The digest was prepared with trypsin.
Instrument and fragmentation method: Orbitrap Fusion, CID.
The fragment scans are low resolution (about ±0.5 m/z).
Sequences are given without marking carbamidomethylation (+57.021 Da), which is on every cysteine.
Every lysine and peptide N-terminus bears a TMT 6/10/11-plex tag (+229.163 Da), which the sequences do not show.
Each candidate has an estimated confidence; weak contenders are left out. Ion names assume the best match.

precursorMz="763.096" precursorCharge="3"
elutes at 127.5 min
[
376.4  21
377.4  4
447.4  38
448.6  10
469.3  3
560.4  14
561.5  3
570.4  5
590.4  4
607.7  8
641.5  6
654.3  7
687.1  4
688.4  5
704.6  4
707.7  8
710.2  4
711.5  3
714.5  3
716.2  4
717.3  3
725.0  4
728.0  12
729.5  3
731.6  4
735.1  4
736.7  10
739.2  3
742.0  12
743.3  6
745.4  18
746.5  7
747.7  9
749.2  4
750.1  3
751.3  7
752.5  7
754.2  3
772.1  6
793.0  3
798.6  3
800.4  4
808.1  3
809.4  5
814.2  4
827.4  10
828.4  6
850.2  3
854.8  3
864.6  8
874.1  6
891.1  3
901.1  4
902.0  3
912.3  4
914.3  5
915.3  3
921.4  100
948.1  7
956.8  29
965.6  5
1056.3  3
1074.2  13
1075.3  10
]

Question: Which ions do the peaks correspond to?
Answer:
376.4 → y1 +K
447.4 → y2 +A
560.4 → y3 +I
688.4 → y4 +Q
745.4 → y5 +G
607.7 → y9 2+
965.6 → y16 2+
570.4 → b3 +QLV
641.5 → b4 +A
827.4 → b6 +SV
914.3 → b7 +S
1074.2 → b8 +C
707.7 → b11 2+ +PEL
921.4 → b15 2+
809.4 → b6-H2O
956.8 → b16 2+ or y16-H2O 2+
377.4 → y1 isotope
448.6 → y2 isotope
561.5 → y3 isotope
746.5 → y5 isotope
828.4 → b6 isotope
915.3 → b7 isotope
1075.3 → b8 isotope

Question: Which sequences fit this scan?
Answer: QLVASVSCPELEGQIAK
Posterior probability: 99%

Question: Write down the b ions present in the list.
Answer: b3, b4, b6, b7, b8, b11 and b15.

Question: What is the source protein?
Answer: Nesprin-2 (SYNE2, Q8WXH0), residues 4904 to 4920.

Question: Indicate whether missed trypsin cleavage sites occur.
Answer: None present.